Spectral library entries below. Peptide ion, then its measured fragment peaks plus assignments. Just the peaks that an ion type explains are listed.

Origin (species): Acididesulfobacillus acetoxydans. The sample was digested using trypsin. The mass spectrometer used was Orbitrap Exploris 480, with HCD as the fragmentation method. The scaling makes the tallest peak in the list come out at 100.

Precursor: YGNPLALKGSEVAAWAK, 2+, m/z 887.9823
129.1031	48	y1-H2O
130.0860	18	y1-NH3
136.0767	32	immonium Y
147.1139	39	y1
159.0927	57	immonium W
183.1513	17	int PL-CO
211.1442	12	int PL
218.1514	55	y2
221.0945	15	b2
282.1820	22	int PLA
335.1361	29	b3
395.2654	12	int PLAL
404.2323	41	y3
415.1631	16	b4-NH3
432.1917	12	b4
475.2687	23	y4
517.2783	13	a5
528.2471	14	b5-NH3
545.2737	18	b5
546.3041	26	y5
599.2867	29	b6-NH3
615.8428	19	y12++
616.3167	29	b6
645.3812	12	y6
686.3813	11	b14++
712.3720	17	b7-NH3
720.9193	69	y14++
721.4167	100	y14++ isotope
729.4026	25	b7
879.4828	25	precursor-NH3++
918.4731	74	y9
1046.5720	56	y10
1130.6030	17	b11
1159.6588	33	y11
1230.6932	43	y12
1371.7334	31	b14
1440.8126	13	y14
Probability: 99%